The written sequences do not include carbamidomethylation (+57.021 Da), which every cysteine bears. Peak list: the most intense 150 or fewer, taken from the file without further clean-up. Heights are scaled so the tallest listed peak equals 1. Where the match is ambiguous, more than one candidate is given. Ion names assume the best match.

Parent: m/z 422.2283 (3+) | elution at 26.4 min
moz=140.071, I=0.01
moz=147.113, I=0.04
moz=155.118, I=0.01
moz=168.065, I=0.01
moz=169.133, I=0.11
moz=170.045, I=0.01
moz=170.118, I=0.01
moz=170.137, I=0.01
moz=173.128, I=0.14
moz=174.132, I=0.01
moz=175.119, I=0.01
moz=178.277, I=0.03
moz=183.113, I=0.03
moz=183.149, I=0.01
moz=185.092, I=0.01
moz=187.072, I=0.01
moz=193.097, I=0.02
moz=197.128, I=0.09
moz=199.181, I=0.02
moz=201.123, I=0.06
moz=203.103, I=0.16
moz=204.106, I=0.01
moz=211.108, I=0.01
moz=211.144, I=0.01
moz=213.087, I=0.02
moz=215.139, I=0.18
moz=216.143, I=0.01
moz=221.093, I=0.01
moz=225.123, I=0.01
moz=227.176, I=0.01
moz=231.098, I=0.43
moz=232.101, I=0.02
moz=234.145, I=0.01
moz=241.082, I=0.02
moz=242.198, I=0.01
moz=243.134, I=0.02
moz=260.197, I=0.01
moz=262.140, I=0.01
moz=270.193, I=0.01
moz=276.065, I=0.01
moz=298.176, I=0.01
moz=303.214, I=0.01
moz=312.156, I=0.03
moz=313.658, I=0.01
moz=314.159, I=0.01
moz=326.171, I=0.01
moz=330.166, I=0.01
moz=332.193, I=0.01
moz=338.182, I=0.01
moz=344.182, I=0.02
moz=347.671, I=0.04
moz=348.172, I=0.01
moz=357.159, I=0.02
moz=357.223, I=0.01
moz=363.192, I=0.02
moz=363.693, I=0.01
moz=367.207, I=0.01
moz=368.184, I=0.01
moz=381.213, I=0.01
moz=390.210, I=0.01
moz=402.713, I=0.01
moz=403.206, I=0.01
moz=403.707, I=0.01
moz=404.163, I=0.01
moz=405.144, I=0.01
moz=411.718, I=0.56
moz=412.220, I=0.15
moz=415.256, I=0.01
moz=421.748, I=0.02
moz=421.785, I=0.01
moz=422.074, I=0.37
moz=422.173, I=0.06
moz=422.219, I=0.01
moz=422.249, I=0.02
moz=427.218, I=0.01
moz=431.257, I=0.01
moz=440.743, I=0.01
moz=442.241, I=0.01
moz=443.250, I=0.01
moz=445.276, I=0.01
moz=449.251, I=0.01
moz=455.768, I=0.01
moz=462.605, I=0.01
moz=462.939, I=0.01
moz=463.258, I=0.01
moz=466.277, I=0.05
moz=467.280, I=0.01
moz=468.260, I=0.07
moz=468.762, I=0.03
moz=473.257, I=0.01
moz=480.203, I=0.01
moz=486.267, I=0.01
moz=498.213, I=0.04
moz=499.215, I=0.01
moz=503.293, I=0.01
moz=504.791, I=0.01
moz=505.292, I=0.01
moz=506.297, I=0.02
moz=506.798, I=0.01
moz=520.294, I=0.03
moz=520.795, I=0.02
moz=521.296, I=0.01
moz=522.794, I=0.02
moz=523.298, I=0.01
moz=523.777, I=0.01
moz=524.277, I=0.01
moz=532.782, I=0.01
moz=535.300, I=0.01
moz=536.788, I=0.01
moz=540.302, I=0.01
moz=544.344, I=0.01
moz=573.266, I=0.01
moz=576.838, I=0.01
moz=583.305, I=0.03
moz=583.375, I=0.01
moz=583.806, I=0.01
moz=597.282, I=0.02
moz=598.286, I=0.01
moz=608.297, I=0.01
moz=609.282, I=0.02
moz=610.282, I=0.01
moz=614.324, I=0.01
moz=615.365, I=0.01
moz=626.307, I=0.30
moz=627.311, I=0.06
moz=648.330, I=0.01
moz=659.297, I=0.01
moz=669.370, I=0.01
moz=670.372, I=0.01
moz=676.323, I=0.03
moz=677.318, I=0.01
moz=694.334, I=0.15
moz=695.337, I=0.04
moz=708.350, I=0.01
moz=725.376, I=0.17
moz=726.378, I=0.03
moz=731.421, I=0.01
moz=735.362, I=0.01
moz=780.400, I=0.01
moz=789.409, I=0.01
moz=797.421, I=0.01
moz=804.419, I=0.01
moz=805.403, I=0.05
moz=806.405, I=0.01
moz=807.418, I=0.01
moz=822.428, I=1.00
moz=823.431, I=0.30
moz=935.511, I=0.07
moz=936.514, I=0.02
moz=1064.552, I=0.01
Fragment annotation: 147.113 (y1), 303.214 (y2), 466.277 (y3), 626.307 (y4), 313.658 (y4²⁺), 725.376 (y5), 363.192 (y5²⁺), 822.428 (y6), 411.718 (y6²⁺), 935.511 (y7), 468.260 (y7²⁺), 1064.552 (y8), 532.782 (y8²⁺), 583.305 (y9²⁺), 201.123 (b2), 330.166 (b3), 443.250 (b4), 540.302 (b5), 449.251 (y3-NH3), 608.297 (y4-H2O), 609.282 (y4-NH3), 708.350 (y5-NH3), 805.403 (y6-NH3), 403.206 (y6-NH3²⁺), 523.777 (y8-H2O²⁺), 183.113 (b2-H2O), 312.156 (b3-H2O), 173.128 (a2), 415.256 (a4), 169.133 (internal PV-CO), 183.149 (internal IP-CO), 197.128 (internal PV), 203.103 (internal TE-CO), 211.144 (internal IP), 213.087 (internal TE-H2O), 215.139 (internal EI-CO), 225.123 (internal EI-H2O), 231.098 (internal TE), 243.134 (internal EI), 326.171 (internal TEI-H2O), 344.182 (internal TEI), 357.159 (internal PVC), 480.203 (internal CYR), 676.323 (internal PVCYR), 170.137 (internal PV-CO+i), 174.132 (a2+i), 204.106 (internal TE-CO+i), 216.143 (internal EI-CO+i), 232.101 (internal TE+i), 314.159 (y4²⁺+i), 363.693 (y5²⁺+i), 403.707 (y6-NH3²⁺+i), 412.220 (y6²⁺+i), 467.280 (y3+i), 468.762 (y7²⁺+i), 524.277 (y8-H2O²⁺+i), 583.806 (y9²⁺+i), 610.282 (y4-NH3+i), 627.311 (y4+i), 726.378 (y5+i), 806.405 (y6-NH3+i), 823.431 (y6+i), 936.514 (y7+i)
Proposed peptide: VTEIPVCYRK
Certainty: 99%
Other candidates: n/a
Elemental formula: C56H93N15O16S; Intensity explained: 76%; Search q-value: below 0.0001; Observed mass: 1263.663 Da; Order taken from the database: none

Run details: The study covers Homo sapiens and Mus musculus. Sample details: genotype: JMJD5 catalytically dead mutant. The proteins had been digested by trypsin. Spectra were acquired by HCD fragmentation; the instrument was Orbitrap Fusion Lumos.